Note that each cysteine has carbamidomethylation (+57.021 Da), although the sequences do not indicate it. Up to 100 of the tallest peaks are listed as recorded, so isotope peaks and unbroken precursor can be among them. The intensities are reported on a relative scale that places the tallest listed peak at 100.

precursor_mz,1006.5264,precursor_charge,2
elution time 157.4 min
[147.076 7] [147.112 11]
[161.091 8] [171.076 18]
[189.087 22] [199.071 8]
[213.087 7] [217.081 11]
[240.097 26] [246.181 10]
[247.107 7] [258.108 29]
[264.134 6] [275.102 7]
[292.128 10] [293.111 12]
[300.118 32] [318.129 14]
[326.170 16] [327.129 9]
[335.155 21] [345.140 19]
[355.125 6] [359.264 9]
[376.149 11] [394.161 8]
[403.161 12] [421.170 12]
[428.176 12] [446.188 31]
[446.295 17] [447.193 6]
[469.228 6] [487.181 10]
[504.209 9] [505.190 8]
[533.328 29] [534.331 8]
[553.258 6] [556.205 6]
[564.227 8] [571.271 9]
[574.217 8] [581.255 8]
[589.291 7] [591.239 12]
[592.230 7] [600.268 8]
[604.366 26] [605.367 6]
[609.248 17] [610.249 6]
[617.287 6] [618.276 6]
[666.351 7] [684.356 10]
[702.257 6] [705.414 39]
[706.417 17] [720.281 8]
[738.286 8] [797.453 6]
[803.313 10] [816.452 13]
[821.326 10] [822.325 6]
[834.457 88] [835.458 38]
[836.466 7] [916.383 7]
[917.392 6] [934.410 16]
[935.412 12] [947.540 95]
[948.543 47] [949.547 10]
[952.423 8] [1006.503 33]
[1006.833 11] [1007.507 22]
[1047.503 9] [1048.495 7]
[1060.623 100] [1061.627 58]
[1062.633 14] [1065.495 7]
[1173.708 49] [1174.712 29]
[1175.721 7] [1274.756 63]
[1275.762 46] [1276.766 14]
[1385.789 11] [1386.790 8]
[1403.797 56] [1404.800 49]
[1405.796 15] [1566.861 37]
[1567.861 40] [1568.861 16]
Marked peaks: y1+ at 147.11; y2+ at 246.18; y3+ at 359.26; y4+ at 446.30; y5+ at 533.33; y6+ at 604.37; y7+ at 705.41; y8+ at 834.46; y9+ at 947.54; y10+ at 1060.62; y11+ at 1173.71; y12+ at 1274.76; y13+ at 1403.80; y14+ at 1566.86; b2+ at 189.09; b3+ at 318.13; b4+ at 446.19; b5+ at 609.25; b6+ at 738.29; b8+ at 952.42; y8-H2O+ at 816.45; y13-H2O+ at 1385.79; b2-H2O+ at 171.08; b3-H2O+ at 300.12; b4-H2O+ at 428.18; b5-H2O+ at 591.24; b6-H2O+ at 720.28; b7-H2O+ at 821.33; b8-H2O+ at 934.41; b9-H2O+ at 1047.50; a2+ at 161.09; a5+ at 581.26; internal-SE-H2O at 199.07; internal-SE at 217.08; internal-EQ-H2O at 240.10; internal-EQ at 258.11; internal-QY-CO at 264.13; internal-YE-H2O at 275.10; internal-QY at 292.13; internal-YE at 293.11; internal-SEQ-H2O at 327.13; internal-SEQ at 345.14; internal-YET-H2O at 376.15; internal-YET at 394.16; internal-EQY-H2O at 403.16; internal-EQY at 421.17; b4+ isotope at 447.19; y5+ isotope at 534.33; y6+ isotope at 605.37; b5+ isotope at 610.25; y7+ isotope at 706.42; b7-H2O+ isotope at 822.33; y8+ isotope at 835.46; y8+ 2nd isotope at 836.47; b8-H2O+ isotope at 935.41; y9+ isotope at 948.54; y9+ 2nd isotope at 949.55; y10+ isotope at 1061.63; y10+ 2nd isotope at 1062.63; y11+ isotope at 1174.71; y11+ 2nd isotope at 1175.72; y12+ isotope at 1275.76; y12+ 2nd isotope at 1276.77; y13-H2O+ isotope at 1386.79; y13+ isotope at 1404.80; y13+ 2nd isotope at 1405.80; y14+ isotope at 1567.86; y14+ 2nd isotope at 1568.86
Match: TSEQYETLLIETASSLVK (confidence 0.99)
Mods: none
Elemental formula: C88H146N20O33
Monoisotopic mass: 2011.0361 Da
Precursor mass error: +1.1 ppm
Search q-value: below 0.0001
From protein: A-kinase anchor protein 5 (Akap5, D3YVF0)
Protein positions: 702-719
Measured neutral mass: 2011.038 Da
Residues the ladder does not order: T1-S2

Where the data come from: The sample analysed here came from Mus musculus. Sample conditions: material: whole brain; genotype: wild type (Grb2 fl/fl control). The proteins were cleaved with trypsin. Acquired on Q Exactive Plus with HCD.